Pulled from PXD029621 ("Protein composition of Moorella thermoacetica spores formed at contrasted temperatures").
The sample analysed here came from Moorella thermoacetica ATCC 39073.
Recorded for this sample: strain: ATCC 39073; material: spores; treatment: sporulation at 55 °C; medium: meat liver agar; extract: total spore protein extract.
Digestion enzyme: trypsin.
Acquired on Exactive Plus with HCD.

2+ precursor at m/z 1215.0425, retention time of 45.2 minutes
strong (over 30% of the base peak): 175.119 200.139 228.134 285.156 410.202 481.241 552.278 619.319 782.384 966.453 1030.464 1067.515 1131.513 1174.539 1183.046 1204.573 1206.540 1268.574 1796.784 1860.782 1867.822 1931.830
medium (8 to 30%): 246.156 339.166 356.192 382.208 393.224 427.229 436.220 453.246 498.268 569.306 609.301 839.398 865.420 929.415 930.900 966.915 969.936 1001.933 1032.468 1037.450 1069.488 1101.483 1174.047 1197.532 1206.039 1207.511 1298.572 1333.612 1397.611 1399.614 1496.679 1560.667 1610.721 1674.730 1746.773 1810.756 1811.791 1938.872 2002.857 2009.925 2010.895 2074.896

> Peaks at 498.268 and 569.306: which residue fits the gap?
Spacing 71.038 -> alanine (A), residue mass 71.037.

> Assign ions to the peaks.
{"y1": 175.119, "a2": 200.139, "b2": 228.134, "y2": 246.156, "b3": 285.156, "b4-17": 339.166, "b4": 356.192, "y3": 393.224, "b5-17": 410.202, "b5": 427.229, "b6-17": 481.241, "b6": 498.268, "b7-17": 552.278, "b7": 569.306, "b8-17": 609.301, "y5": 619.319, "y6": 782.384, "y7-64": 865.420, "y7": 929.415, "y15^2": 930.900, "y17-64^2": 969.936, "y17^2": 1001.933, "y8": 1030.464, "b11": 1032.468, "y18^2": 1037.450, "y9-64": 1067.515, "y20-64^2": 1069.488, "y20^2": 1101.483, "y9": 1131.513, "prec-64^2": 1183.046, "y10-64": 1204.573, "prec-18^2": 1206.039, "prec-17^2": 1206.540, "y10": 1268.574, "b13": 1298.572, "y11-64": 1333.612, "y11": 1397.611, "b14": 1399.614, "y12-64": 1496.679, "y12": 1560.667, "y13-64": 1610.721, "y13": 1674.730, "b17-64": 1746.773, "y15-64": 1796.784, "b17": 1810.756, "y15": 1860.782, "y16-64": 1867.822, "y16": 1931.830, "y17-64": 1938.872, "y17": 2002.857}

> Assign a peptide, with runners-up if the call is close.
1. NLGAAAAGENYEHTTM[Oxidation]YPEFAR (prob. 99%)

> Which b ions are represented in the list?
b2, b3, b4, b5, b6, b7, b11, b13, b14 and b17.